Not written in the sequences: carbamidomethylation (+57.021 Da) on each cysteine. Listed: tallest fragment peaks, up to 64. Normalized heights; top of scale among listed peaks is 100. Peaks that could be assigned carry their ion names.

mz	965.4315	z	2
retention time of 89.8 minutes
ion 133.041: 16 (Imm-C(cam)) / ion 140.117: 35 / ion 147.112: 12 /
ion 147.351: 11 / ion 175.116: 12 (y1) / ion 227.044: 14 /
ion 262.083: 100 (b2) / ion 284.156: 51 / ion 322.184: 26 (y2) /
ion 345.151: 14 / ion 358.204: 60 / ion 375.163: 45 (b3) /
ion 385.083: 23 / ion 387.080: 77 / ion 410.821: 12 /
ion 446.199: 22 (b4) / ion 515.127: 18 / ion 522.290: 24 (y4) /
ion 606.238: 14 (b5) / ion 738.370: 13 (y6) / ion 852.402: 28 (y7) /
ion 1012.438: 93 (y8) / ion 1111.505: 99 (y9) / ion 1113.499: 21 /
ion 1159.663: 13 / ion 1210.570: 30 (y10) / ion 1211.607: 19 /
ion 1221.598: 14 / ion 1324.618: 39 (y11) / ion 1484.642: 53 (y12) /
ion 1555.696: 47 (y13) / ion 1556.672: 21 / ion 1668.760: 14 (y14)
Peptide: TCLACNVVCNSETVFR (prob. 99%)
Elemental formula: C78H128N24O27S3; Calculated monoisotopic mass: 1928.8543 Da; Error: -3.0 ppm; Explained intensity: 62%; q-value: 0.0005; Neutral mass: 1928.848 Da

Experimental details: Conditions of this sample: organism: Nicotiana benthamiana. Cleavage enzyme: trypsin. Fragmentation was carried out by HCD, with Orbitrap Exploris 480 as the instrument.